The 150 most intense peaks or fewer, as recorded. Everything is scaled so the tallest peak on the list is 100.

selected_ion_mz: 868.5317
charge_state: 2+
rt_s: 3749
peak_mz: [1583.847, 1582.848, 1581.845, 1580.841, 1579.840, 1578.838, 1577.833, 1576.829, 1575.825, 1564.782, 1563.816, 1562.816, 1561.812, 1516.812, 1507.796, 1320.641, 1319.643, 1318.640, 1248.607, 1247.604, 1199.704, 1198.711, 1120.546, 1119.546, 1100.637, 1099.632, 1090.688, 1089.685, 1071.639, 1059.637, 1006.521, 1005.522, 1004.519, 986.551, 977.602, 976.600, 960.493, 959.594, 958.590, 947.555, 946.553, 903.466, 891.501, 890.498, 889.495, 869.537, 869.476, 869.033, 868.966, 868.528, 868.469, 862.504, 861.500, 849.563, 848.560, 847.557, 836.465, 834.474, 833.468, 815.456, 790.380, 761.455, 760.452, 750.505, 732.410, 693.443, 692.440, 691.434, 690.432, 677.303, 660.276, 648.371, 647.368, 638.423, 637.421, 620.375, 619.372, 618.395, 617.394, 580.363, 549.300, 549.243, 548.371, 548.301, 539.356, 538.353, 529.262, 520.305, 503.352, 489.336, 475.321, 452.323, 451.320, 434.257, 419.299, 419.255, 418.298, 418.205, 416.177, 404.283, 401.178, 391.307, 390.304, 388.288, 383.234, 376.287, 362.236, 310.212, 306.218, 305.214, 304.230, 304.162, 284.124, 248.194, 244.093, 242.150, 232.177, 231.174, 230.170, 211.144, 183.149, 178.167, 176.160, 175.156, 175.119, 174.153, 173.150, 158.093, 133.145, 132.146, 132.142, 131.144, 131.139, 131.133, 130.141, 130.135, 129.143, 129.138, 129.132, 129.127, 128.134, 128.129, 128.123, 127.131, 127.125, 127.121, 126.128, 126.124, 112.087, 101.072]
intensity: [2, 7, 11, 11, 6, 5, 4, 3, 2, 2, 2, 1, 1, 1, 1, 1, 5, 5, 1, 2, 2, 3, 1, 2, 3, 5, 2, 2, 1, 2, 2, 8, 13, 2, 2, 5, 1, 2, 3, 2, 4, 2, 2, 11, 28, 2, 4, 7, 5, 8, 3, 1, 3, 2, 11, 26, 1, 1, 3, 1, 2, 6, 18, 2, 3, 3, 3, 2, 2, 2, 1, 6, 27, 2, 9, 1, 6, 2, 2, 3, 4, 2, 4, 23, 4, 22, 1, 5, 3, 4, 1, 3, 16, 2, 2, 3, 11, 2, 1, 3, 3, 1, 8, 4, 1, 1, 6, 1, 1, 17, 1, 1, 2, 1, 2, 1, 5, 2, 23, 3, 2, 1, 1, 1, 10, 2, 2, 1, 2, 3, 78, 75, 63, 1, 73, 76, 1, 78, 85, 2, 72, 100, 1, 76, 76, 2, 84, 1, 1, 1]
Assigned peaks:
126.124	tag reporter
126.128	tag reporter
127.121	tag reporter
127.125	tag reporter
127.131	tag reporter
128.123	tag reporter
128.129	tag reporter
128.134	tag reporter
129.127	tag reporter
129.132	tag reporter
129.138	tag reporter
129.143	tag reporter
130.135	tag reporter
130.141	tag reporter
131.133	tag reporter
131.139	tag reporter
131.144	tag reporter
132.142	tag reporter
132.146	tag reporter
133.145	tag reporter
183.149	internal PL-CO
211.144	internal PL
305.214	whole tag
306.218	whole tag iso1
310.212	internal PLV
362.236	b(1)
419.255	b(2)
451.320	y(1)
452.323	y(1) iso1
520.305	a(3)
538.353	y(2)
539.356	y(2) iso1
548.301	b(3)
549.300	b(3) iso1
619.372	a(4)
620.375	a(4) iso1
637.421	y(3)
638.423	y(3) iso1
647.368	b(4)
648.371	b(4) iso1
750.505	y(4)
760.452	b(5)
761.455	b(5) iso1
847.557	y(5)
848.560	y(5) iso1
849.563	y(5) iso2
861.500	a(6)
862.504	a(6) iso1
868.528	prec 2+
869.033	prec 2+ iso1
869.537	prec 2+ iso2
889.495	b(6)
890.498	b(6) iso1
891.501	b(6) iso2
958.590	y(6)-H2O
959.594	y(6)-H2O iso1
976.600	y(6)
977.602	y(6) iso1
986.551	b(7)
1071.639	a(8)
1089.685	y(7)
1090.688	y(7) iso1
1099.632	b(8)
1100.637	b(8) iso1
1198.711	b(9)
1199.704	b(9) iso1
Sequence: (+304.21)-GGEVIEPLVSK(+304.21)
How sure: 0.90
Modified residues: a TMTpro tag on the N-terminus and a TMTpro tag on K11 | Formula: C66[13C]14H136N14[15N]4O23 | Calculated mass: 1735.0377 Da | Precursor error: +6.4 ppm | Matched intensity: 83% | Bond coverage: 10 of 10 | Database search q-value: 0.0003 | Measured neutral mass: 1735.049 Da | Stretches of unproven order: none
Another precursor seems to contribute: (+304.21)-IAQDTLIQMNER, 2+, precursor 868.47. Ions: y(1) 175.119, y(2) 304.162, y(3) 418.205, b(2) 489.336, y(4) 549.243, b(3) 617.394, y(5) 677.303, b(5) 833.468, y(7) 903.466, b(6) 946.553, y(8) 1004.519, b(7) 1059.637, y(9) 1119.546, y(10) 1247.604, y(11) 1318.640, b(11) 1561.812

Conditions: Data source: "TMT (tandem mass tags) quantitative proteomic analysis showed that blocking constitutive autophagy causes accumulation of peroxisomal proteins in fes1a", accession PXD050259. The sample originates from Arabidopsis thaliana. The digesting enzyme was trypsin. The spectra come from Q Exactive HF, and fragmentation was by HCD.